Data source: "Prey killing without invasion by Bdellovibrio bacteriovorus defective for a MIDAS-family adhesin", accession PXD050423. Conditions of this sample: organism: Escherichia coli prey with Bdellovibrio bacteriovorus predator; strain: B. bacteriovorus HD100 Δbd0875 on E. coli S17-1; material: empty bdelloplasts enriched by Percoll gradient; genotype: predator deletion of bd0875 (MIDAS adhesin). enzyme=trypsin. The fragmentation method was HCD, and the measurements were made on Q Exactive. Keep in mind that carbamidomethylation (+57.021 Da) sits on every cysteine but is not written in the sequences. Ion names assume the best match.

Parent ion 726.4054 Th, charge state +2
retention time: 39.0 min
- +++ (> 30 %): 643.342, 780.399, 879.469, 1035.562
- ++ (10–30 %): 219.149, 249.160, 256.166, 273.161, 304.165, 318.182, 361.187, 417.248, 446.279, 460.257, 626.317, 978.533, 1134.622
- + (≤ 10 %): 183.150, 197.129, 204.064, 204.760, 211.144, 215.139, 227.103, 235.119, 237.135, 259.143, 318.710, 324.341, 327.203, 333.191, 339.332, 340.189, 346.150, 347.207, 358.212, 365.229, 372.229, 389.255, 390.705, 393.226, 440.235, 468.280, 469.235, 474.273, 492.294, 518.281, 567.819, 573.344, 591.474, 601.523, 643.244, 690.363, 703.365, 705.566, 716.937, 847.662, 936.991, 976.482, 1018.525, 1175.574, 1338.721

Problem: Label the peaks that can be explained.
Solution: 227.103 (internal-PE), 235.119 (internal-HP), 237.135 (internal-VH), 256.166 (internal-VGV), 304.165 (y2), 318.182 (b3), 340.189 (internal-PEL), 361.187 (internal-GFVG), 389.255 (a4), 390.705 (y6 2+), 393.226 (internal-GVVH), 417.248 (b4), 440.235 (y7 2+), 446.279 (a5), 474.273 (b5), 518.281 (b10 2+), 567.819 (y10 2+), 573.344 (b6), 626.317 (y5-NH3), 643.342 (y5), 780.399 (y6), 879.469 (y7), 978.533 (y8), 1018.525 (y9-NH3), 1035.562 (b10), 1134.622 (y10), 1338.721 (y12)

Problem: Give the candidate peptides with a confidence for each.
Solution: IGFVGVVHPELER, 0.99

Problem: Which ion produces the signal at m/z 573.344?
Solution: The peak at m/z 573.344 is b6: the first 6 residues (IGFVGV), charge 1+.